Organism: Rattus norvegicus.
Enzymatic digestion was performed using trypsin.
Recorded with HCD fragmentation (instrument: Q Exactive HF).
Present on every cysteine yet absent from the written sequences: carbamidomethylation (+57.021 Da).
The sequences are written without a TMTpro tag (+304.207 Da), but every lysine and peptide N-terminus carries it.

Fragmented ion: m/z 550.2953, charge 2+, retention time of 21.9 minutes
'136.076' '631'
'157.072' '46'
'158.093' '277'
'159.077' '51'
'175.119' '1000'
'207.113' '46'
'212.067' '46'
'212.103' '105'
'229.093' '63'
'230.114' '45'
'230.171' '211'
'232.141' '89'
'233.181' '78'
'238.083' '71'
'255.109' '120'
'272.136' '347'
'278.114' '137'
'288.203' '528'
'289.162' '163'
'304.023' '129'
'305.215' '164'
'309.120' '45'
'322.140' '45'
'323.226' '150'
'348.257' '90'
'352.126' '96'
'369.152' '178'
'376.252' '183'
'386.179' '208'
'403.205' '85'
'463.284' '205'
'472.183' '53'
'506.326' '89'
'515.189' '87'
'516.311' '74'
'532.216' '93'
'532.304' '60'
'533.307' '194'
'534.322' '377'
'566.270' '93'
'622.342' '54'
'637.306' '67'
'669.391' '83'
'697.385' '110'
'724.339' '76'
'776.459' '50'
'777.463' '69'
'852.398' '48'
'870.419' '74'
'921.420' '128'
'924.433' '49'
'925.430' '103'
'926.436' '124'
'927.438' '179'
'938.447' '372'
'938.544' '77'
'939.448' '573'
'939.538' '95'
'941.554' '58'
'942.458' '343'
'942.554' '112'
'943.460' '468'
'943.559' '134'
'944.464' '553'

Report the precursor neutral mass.
1098.576 Da, calculated as (m/z − 1.00728) × 2.

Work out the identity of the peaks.
175.12 -> y1, 289.16 -> y2, 403.21 -> y3, 566.27 -> y4, 637.31 -> y5, 724.34 -> y6, 376.25 -> b1, 463.28 -> b2, 534.32 -> b3, 697.39 -> b4, 158.09 -> y1-17, 272.14 -> y2-17, 386.18 -> y3-17, 516.31 -> b3-18, 348.26 -> a1, 506.33 -> a3, 669.39 -> a4, 322.14 -> internal SAY, 136.08 -> Imm-Y, 305.22 -> intact tag

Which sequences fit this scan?
ASAYNNR [99%]

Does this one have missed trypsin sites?
None.

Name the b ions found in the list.
b1, b2, b3 and b4.